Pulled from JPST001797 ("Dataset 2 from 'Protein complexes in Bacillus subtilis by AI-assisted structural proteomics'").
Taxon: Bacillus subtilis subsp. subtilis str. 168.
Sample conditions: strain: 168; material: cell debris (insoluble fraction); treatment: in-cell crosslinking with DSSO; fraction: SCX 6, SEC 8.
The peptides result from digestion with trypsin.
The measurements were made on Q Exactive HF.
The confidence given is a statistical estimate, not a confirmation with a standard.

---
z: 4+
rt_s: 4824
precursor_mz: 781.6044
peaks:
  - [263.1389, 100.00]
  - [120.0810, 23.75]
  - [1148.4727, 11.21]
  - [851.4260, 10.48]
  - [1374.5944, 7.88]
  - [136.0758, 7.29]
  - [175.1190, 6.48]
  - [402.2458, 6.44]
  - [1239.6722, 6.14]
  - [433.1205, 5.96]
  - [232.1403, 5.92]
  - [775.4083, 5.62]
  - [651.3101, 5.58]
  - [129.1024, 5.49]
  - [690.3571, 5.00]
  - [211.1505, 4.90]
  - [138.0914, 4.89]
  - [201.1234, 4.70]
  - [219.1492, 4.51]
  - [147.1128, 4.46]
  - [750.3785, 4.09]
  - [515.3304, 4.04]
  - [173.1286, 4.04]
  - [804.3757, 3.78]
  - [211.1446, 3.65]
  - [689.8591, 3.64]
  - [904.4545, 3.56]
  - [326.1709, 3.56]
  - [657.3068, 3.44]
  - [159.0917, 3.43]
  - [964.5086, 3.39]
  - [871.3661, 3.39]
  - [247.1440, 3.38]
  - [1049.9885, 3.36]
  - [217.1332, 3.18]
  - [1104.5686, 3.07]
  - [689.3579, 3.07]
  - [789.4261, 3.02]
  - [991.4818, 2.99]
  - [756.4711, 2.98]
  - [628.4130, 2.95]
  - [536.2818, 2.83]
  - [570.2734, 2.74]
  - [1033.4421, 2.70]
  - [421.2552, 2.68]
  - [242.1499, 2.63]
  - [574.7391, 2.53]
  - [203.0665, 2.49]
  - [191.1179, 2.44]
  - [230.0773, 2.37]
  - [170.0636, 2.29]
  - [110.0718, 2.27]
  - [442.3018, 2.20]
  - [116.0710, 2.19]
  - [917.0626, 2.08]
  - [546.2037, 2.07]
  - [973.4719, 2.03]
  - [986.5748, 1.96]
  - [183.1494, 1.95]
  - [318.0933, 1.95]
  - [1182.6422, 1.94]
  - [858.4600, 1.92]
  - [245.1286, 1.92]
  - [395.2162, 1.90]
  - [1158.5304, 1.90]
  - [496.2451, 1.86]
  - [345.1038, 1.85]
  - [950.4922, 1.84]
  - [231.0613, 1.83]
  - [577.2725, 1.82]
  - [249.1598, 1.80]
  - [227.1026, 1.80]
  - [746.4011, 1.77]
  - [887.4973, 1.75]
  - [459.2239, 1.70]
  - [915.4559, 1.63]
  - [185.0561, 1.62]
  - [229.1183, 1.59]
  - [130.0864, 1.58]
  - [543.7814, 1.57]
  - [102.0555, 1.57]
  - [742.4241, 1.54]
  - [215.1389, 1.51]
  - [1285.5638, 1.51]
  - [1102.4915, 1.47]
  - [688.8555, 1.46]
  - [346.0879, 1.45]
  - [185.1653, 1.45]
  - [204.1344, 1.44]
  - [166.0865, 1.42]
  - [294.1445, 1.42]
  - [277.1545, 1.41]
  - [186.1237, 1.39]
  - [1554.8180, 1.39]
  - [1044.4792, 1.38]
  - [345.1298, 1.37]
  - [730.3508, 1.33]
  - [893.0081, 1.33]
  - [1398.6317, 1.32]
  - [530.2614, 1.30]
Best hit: RNQGNSFNDDPFANDGKPIDISDDDLPF 90%
Monoisotopic mass: 3122.3854 Da; Error: +1.0 ppm; Matched intensity: 43%; Protein match: Single-stranded DNA-binding protein A (ssbA, P37455); Protein's organism: Bacillus subtilis; Precursor neutral mass: 3122.388 Da
Peaks accounted for: 120.0810 (F immonium) | 166.0865 (y(1)) | 245.1286 (y(2)-H2O) | 263.1389 (y(2)) | 318.0933 (int SDD) | 326.1709 (int PID) | 345.1038 (int NDD) | 346.0879 (int DDD) | 433.1205 (int SDDD) | 570.2734 (b(5)) | 574.7391 (b(10)^2) | 657.3068 (b(6)) | 804.3757 (b(7)) | 1033.4421 (b(9)) | 1044.4792 (b(19)^2) | 1148.4727 (b(10)) | 1158.5304 (b(21)^2) | 1374.5944 (b(25)^2)